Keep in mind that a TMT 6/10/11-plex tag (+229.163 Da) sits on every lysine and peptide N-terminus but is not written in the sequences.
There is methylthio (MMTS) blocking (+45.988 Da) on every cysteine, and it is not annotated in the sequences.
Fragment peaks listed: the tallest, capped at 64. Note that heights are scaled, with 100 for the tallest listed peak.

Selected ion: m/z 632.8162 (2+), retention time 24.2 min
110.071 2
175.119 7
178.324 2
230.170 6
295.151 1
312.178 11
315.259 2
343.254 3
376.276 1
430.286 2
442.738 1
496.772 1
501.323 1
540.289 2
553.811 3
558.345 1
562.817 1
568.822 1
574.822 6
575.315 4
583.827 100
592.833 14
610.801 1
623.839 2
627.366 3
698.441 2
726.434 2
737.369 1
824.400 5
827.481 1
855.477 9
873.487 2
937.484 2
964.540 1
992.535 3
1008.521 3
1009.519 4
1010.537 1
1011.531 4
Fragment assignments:
mz,ion
175.12,y1
312.18,y2
540.29,y4
343.25,b1
430.29,b2
501.32,b3
558.35,b4
295.15,y2-NH3
737.37,y7-H3PO4
627.37,b5-H3PO4
726.43,b6-H3PO4
855.48,b7-H3PO4
992.54,b8-H3PO4
496.77,b8-H3PO4(2+)
315.26,a1
583.83,prec-H3PO4(2+)
110.07,imm(H)
230.17,intact tag
Hits:
- LSAGS[Phospho]VEHR: 0.99
Modified residues: phosphorylation on S5
Formula: C47[13C]4H87N15[15N]O19P
Monoisotopic mass: 1263.6176 Da
Intensity explained: 71%
Bond coverage: 7 of 8
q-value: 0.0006
From protein: Osteocrin (Ostn, P61364)
Position in protein: 91-99
Taxon: Mus musculus
Precursor neutral mass: 1263.618 Da

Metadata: Organism(s): Mus musculus. Sample conditions: strain: C57BL/6J; material: quadriceps muscle; extract: TiO2 phosphopeptide enrichment (acetyl-lysine flow-through); sex: female; mixed groups: young, aged, aged + Corylin, pooled reference. The digest was prepared with trypsin. The data come from Orbitrap Fusion Lumos.